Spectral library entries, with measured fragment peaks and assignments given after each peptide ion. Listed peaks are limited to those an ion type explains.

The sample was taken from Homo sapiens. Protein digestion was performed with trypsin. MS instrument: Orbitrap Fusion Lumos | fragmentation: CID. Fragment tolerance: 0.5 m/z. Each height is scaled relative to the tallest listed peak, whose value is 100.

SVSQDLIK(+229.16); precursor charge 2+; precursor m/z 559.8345
187.1 2 b2
376.3 100 y1
377.2 9 y1 M+1
423.3 5 y5^2
466.9 42 y6^2
489.4 58 y2
490.4 5 y2 M+1
499.2 5 b5-H2O
517.2 11 b5
550.9 19 p-H2O^2
602.5 12 y3
603.3 3 y3 M+1
612.3 21 b6-H2O
630.3 18 b6
631.4 3 b6 M+1
717.5 14 y4
725.4 32 b7-H2O
726.3 8 b7-H2O M+1
743.4 27 b7
744.4 5 b7 M+1
932.6 5 y6
P(correct): 0.99